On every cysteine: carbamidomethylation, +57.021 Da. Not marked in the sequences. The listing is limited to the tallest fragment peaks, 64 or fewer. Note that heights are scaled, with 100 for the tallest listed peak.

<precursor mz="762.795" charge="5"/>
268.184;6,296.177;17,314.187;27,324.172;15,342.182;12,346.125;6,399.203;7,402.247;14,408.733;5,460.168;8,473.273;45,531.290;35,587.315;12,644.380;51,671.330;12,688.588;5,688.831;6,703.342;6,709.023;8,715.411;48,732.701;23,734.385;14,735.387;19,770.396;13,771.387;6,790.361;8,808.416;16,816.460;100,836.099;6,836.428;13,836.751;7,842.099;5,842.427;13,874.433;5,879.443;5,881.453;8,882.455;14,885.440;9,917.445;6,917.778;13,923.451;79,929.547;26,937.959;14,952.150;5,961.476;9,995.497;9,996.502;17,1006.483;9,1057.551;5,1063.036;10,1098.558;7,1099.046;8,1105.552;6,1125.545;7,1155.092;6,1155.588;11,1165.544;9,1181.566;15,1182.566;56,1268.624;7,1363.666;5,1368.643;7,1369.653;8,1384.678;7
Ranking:
1) KSQIQEYVEYHGGAGVQHIAINTEDIITAIENLR | 99%
Explained intensity: 55% | Cleavages seen: 17 of 33 | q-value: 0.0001 | From protein: 4-hydroxyphenylpyruvate dioxygenase (A0A8R2G765) | Taxon: Bombyx mori | Measured neutral mass: 3808.939 Da
Fragment assignments: TED internal 346.125, y3 402.247, y7++ 408.733, NTED internal 460.168, y4 531.290, y5 644.380, b18+++ 671.330, b11++ 703.342, b19+++ 709.023, y6 715.411, b20+++ 732.701, b21+++ 770.396, b22+++ 808.416, y7 816.460, b23+++ 842.099, b23+++ isotope 842.427, b25+++ 923.451, y8 929.547, b17++ 937.959, b18++ 1006.483, b19++ 1063.036, b20++ 1098.558, b9 1105.552, b21++ 1155.092, b21++ isotope 1155.588, b10 1268.624, b25++ 1384.678

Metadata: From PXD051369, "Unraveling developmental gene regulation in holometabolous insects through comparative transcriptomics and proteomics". The sample was obtained from Bombyx mori. Sample conditions: material: whole animal; time: pupa, day 3 post-pupation; stage: pupa. Protease for the digest: trypsin. Fragmentation by HCD; spectra measured on Orbitrap Exploris 480.